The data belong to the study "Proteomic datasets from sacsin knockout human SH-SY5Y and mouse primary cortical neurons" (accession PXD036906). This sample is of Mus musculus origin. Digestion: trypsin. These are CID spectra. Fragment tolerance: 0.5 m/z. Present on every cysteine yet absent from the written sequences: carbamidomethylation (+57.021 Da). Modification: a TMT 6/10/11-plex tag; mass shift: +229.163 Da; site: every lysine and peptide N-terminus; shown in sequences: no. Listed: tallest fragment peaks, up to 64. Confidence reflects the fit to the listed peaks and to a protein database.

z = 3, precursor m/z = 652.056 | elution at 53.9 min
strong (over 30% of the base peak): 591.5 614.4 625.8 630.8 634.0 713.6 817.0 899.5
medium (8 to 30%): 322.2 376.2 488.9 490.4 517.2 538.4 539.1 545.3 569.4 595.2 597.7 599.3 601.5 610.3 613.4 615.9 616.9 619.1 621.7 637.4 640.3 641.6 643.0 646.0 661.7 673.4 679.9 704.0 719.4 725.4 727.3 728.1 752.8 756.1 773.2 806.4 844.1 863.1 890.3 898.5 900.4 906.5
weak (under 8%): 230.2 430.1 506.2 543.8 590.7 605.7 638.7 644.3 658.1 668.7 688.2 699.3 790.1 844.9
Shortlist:
- ISSPIPKPQPEFR, 99%
Modified residues: only the fixed ones
Explained intensity: 34%
Source protein: Histone-lysine N-methyltransferase, H3 lysine-36 specific (Nsd1, O88491)
Position in protein: 631-643
Neutral mass: 1953.146 Da
Order not shown by the fragments: I1-S2, P4-I5, P6-K7, P8-Q9, F12-R13
Fragment annotation:
b11 2+ 817.0
b4 or y8 2+ 614.4
b7 2+ 591.5
b8-H2O 2+ 630.8
y12 2+ or b6-H2O 806.4
y2 322.2
b5 727.3
b9 2+ 704.0
b10 2+ 752.8
y6 773.2
b3 517.2
b5 isotope 728.1
y10 2+ 719.4
b2 430.1